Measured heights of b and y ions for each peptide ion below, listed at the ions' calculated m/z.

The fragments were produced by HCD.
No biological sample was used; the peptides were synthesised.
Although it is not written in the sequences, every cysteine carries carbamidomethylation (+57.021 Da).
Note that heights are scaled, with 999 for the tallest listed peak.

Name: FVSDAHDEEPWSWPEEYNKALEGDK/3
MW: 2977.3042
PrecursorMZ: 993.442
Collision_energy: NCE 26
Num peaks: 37
147.113 51 y1
247.144 103 b2
319.161 95 y3
448.204 60 y4
449.203 31 b4
519.267 34 y9²⁺
520.240 35 b5
561.288 38 y5
564.236 91 b10²⁺
632.325 67 y6
657.299 53 b6
696.836 999 y12²⁺
700.791 80 b12²⁺
772.326 92 b7
789.875 175 y13²⁺
793.831 35 b13²⁺
833.391 69 y14²⁺
874.463 94 y8
901.369 45 b8
906.879 33 b15²⁺
974.957 141 y16²⁺
1030.411 315 b9
1037.526 74 y9
1104.000 47 y18²⁺
1161.513 38 y19²⁺
1166.569 84 y10
1209.519 42 b20²⁺
1230.043 152 y20²⁺
1265.562 62 y21²⁺
1266.061 79 b21²⁺
1295.611 94 y11
1313.543 101 b11
1330.582 51 b22²⁺
1366.591 157 y23²⁺
1392.664 705 y12
1400.575 204 b12
1586.655 119 b13

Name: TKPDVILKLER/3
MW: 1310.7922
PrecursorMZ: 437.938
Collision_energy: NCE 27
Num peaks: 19
175.119 22 y1
230.150 94 b2
273.174 7 y4²⁺
304.162 9 y2
329.716 14 y5²⁺
386.258 6 y6²⁺
417.246 38 y3
435.792 72 y7²⁺
442.230 5 b4
493.306 24 y8²⁺
541.298 16 b5
541.832 999 y9²⁺
545.341 49 y4
605.880 8 y10²⁺
654.382 10 b6
658.425 49 y5
771.509 24 y6
870.577 12 y7
985.604 11 y8

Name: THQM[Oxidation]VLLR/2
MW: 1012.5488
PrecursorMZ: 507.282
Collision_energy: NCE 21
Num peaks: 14
175.119 106 y1
239.114 999 b2
288.203 57 y2
367.172 137 b3
388.228 32 y6²⁺
401.287 59 y3
456.758 447 y7²⁺
500.355 50 y4
514.208 40 b4
613.276 41 b5
647.391 172 y5
726.360 54 b6
775.449 907 y6
839.444 63 b7

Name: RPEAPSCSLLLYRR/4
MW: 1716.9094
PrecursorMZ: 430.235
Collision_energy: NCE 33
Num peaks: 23
175.119 480 y1
192.106 16 b3²⁺
254.161 256 b2
276.150 32 b5²⁺
304.187 39 y4²⁺
319.666 16 b6²⁺
360.729 142 y5²⁺
383.204 769 b3
417.271 151 y6²⁺
422.233 147 y10³⁺
454.241 999 b4
460.787 508 y7²⁺
494.283 52 y3
521.277 35 y13³⁺
540.803 539 y8²⁺
551.294 15 b5
584.319 698 y9²⁺
607.367 92 y4
632.845 636 y10²⁺
638.326 110 b6
668.364 24 y11²⁺
720.452 28 y5
772.406 18 b13²⁺

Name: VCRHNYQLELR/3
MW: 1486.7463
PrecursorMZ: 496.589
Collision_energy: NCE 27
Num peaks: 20
175.119 339 y1
277.137 178 b4²⁺
288.203 727 y2
334.158 666 b5²⁺
415.690 677 b6²⁺
417.246 306 y3
468.251 77 y7²⁺
479.719 836 b7²⁺
530.330 837 y4
536.261 239 b8²⁺
536.780 146 y8²⁺
553.266 350 b4
600.783 482 b9²⁺
614.831 248 y9²⁺
658.388 771 y5
667.309 188 b5
694.846 999 y10²⁺
821.452 365 y6
830.373 138 b6
935.495 117 y7

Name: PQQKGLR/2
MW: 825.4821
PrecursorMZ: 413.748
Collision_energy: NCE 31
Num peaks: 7
175.119 999 y1
237.163 14 y4²⁺
270.150 27 b5²⁺
288.203 210 y2
473.319 33 y4
539.294 486 b5
652.378 512 b6

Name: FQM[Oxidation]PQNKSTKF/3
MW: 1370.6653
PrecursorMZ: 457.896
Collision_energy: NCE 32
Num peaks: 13
166.086 999 y1
276.134 763 b2
294.181 402 y2
395.229 116 y3
423.170 194 b3
475.259 984 y8²⁺
482.261 353 y4
548.776 218 y9²⁺
603.800 147 b10²⁺
610.356 154 y5
724.399 256 y6
852.457 99 y7
949.510 579 y8

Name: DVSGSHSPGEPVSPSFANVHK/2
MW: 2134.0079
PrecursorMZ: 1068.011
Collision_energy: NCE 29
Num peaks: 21
284.172 393 y2
383.240 67 y3
497.283 120 y4
568.320 108 y5
583.247 449 b6
670.279 999 b7
845.421 208 y16²⁺
876.895 49 b18²⁺
899.473 399 y8
917.448 92 y18²⁺
926.429 60 b19²⁺
953.396 630 b10
960.964 144 y19²⁺
986.505 271 y9
994.958 239 b20²⁺
1010.498 124 y20²⁺
1149.517 130 b12
1182.627 643 y11
1236.549 75 b13
1368.691 66 y13
1465.743 370 y14